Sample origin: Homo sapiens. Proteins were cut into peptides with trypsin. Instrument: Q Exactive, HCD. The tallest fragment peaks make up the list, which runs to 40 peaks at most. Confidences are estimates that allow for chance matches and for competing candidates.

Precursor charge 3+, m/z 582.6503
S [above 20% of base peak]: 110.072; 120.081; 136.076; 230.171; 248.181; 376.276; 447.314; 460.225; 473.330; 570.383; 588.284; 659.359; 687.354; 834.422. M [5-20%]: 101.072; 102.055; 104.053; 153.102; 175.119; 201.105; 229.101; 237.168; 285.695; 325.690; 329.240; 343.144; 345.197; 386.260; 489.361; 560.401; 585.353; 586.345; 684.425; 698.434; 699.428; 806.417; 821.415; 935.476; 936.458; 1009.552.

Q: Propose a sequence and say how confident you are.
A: (+229.16)-DDQVFPMNPPK(+229.16)
P(correct): 99%

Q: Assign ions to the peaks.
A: F immonium 120.081, y1+ 376.276, y2+ 473.330, cleaved tag 230.171, b4+ 687.354, b3+ 588.284, y3+ 570.383, b5+ 834.422, b2+ 460.225, a4+ 659.359, y3++ 285.695, b1+ 345.197, PM-CO internal 201.105, PMN internal 343.144, y4+ 684.425, PM internal 229.101, Q immonium 101.072, y2++ 237.168, M immonium 104.053

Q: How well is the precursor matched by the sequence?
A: We calculate m/z 582.6481, so the error is +3.8 ppm.

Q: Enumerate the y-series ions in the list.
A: y1, y2, y3 and y4.

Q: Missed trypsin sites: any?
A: Missed sites: 0.